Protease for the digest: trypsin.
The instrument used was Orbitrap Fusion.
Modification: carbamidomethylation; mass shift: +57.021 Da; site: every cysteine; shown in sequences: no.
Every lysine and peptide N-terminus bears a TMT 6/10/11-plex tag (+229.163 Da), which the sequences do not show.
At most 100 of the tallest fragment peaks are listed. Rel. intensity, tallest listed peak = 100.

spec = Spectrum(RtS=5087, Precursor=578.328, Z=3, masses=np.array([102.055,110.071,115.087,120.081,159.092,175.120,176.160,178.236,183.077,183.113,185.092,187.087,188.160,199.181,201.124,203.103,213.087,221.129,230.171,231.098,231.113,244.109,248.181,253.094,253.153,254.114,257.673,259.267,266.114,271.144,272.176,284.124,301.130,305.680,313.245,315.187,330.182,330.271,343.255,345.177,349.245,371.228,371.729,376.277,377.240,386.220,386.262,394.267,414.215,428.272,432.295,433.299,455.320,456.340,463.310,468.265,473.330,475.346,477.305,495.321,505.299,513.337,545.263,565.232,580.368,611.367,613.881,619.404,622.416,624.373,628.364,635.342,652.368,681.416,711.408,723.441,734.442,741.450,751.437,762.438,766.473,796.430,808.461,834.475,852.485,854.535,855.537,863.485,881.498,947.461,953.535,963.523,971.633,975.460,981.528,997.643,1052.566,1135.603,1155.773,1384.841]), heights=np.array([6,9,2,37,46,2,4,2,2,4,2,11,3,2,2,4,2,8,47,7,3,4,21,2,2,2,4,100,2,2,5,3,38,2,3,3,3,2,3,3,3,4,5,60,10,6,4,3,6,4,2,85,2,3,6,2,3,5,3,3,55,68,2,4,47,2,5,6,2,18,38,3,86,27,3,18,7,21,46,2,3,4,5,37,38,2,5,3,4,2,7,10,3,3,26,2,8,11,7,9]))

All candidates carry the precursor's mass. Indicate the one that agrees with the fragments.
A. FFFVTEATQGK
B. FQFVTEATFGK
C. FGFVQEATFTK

B, sequence FQFVTEATFGK. Matches (b and y ions) = 4 for A, 12 for B and 3 for C.

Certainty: confident, 99%
What each peak is: 652.368: b3, 433.299: y2, 376.277: y1, 505.299: b2, 230.171: whole tag, 580.368: y3, 751.437: b4, 852.485: b5, 120.081: imm(F), 834.475: b5-H2O, 681.416: y4, 981.528: b6, 723.441: a4, 624.373: a3, 1135.603: b8-H2O, 377.240: b1, 963.523: b6-H2O, 1052.566: b7, 734.442: y5-H2O, 231.098: internal TE, 953.535: a6, 102.055: imm(E), 183.113: internal VT-H2O, 881.498: y6, 203.103: internal TE-CO, 863.485: y6-H2O, 477.305: a2, 635.342: b3-NH3, 349.245: a1, 201.124: internal VT, 213.087: internal TE-H2O